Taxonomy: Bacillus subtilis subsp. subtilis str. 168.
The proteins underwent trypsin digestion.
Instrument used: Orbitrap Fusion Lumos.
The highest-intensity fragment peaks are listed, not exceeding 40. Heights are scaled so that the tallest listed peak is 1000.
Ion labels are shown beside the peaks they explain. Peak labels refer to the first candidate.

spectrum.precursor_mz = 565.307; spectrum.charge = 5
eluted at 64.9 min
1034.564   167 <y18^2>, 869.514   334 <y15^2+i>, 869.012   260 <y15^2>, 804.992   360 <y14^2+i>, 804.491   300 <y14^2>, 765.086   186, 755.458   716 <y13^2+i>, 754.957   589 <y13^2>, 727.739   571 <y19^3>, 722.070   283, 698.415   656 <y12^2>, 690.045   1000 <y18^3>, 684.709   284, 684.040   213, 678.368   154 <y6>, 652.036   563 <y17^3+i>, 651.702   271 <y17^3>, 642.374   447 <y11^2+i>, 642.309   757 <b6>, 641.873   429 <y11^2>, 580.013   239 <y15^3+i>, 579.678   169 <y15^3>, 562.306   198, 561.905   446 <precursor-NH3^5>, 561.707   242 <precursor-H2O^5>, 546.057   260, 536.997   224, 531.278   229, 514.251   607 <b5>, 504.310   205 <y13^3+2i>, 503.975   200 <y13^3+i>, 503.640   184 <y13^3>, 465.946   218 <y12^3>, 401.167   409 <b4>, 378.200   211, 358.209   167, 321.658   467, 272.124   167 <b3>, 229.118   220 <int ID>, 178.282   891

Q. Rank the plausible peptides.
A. AAEELQIDSEEVLILQHLILSHHGK
Conf.: very high
Next best: nothing close

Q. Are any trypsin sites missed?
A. No.

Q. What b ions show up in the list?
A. b3, b4, b5 and b6.

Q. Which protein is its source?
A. 3'-5' exoribonuclease YhaM (yhaM, O07521), residues 229 to 253.

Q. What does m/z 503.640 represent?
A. Peak m/z 503.640 -> y13^3: the last 13 residues (LILQHLILSHHGK), charge 3+.